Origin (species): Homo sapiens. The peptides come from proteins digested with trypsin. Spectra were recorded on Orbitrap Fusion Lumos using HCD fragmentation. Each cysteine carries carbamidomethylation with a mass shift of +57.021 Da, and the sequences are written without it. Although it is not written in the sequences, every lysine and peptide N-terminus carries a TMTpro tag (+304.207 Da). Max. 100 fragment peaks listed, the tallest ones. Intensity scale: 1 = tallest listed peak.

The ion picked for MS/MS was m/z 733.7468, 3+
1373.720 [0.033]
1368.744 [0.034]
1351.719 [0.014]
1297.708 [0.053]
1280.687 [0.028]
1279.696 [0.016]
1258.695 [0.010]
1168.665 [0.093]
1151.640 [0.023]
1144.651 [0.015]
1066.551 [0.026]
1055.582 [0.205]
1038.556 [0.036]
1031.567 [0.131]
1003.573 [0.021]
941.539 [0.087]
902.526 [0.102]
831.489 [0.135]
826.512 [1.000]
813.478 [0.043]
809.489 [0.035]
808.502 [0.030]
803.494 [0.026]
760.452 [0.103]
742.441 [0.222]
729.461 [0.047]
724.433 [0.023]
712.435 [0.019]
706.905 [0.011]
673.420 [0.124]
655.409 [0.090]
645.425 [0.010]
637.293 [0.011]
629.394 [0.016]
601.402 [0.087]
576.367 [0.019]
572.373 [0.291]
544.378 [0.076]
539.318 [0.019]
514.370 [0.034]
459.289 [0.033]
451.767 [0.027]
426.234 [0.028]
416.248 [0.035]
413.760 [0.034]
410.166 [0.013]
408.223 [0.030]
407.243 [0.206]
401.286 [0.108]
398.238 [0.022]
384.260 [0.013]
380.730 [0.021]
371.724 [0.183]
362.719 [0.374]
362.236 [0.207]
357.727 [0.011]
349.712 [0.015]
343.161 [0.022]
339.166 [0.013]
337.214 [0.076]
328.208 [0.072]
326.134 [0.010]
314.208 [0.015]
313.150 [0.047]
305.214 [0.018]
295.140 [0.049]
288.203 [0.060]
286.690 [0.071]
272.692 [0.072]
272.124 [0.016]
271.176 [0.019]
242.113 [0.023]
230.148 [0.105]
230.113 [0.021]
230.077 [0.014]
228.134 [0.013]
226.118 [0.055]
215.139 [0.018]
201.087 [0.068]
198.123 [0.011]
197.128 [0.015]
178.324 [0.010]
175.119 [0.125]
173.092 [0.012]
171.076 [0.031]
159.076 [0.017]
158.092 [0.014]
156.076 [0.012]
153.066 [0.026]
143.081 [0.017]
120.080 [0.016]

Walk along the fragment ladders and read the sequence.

The precursor ion (m/z 733.7468, charge 3+) has a neutral mass of 2198.219 Da.

y ions: C-terminus first, starting mass water plus a proton (19.018):
y1 175.119: +156.101 = R
y2 288.203: +113.084 = L/I
y3 401.286: +113.083 = L/I
y4 514.370: +113.084 = L/I
y5 601.402: +87.032 = S
y6 729.461: +128.059 = Q
y7 826.512: +97.051 = P
y8 941.539: +115.027 = D
y9 1055.582: +114.043 = N
y10 1168.665: +113.083 = L/I
y11 1297.708: +129.043 = E
y12 1368.744: +71.036 = A
Gap from the last y ion to MH+: 830.48 = residues not identified by this step

The b series is read from the N-terminus and starts from a proton (1.007):
b1 362.236: +361.229 = G with the terminal +304.21
b2 459.289: +97.053 = P
b3 572.373: +113.084 = L/I
b4 673.420: +101.047 = T
b5 760.452: +87.032 = S
b6 831.489: +71.037 = A
b7 902.526: +71.037 = A
b8 1031.567: +129.041 = E
b9 1144.651: +113.084 = L/I
b10 1258.695: +114.044 = N
b11 1373.720: +115.025 = D

It matches GPITSAAELNDPQSILLR, which is 2198.223 Da by calculation. The steps do not tell L from I, so the letters chosen there are not shown by the ladders.

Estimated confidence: 99%
Marked peaks: y7 (826.51) | b3 (572.37) | b5-H2O (742.44) | b1 (362.24) | y9 (1055.58) | b6 (831.49) | b8 (1031.57) | y1 (175.12) | b4 (673.42) | y3 (401.29) | b5 (760.45) | b7 (902.53) | y10 (1168.67) | b4-H2O (655.41) | y5 (601.40) | y8 (941.54) | a3 (544.38) | internal-AE (201.09) | y2 (288.20) | internal-PQ (226.12) | y11 (1297.71) | internal-PQS-H2O (295.14) | internal-PQS (313.15) | y6 (729.46) | b6-H2O (813.48) | y9-NH3 (1038.56) | y7-NH3 (809.49) | y12 (1368.74) | y4 (514.37) | y7(2+) (413.76) | b2 (459.29) | b11 (1373.72) | y7-H2O (808.50) | internal-PQSI (426.23) | y11-NH3 (1280.69) | a6 (803.49) | y10-NH3 (1151.64) | internal-LND (343.16) | internal-SAA (230.11) | a8 (1003.57) | y2-NH3 (271.18) | internal-PQSIL (539.32) | y6-NH3 (712.44) | internal-IT (215.14) | tag ion (305.21) | internal-AA (143.08) | internal-SA (159.08) | y11-H2O (1279.70) | internal-AAE (272.12) | internal-IT-H2O (197.13) | b9 (1144.65) | internal-SIL (314.21) | y12-NH3 (1351.72) | internal-ND (230.08) | y1-NH3 (158.09) | internal-LN (228.13) | y3-NH3 (384.26) | internal-AE-CO (173.09) | internal-PQ-CO (198.12) | b10 (1258.70) | a4 (645.43)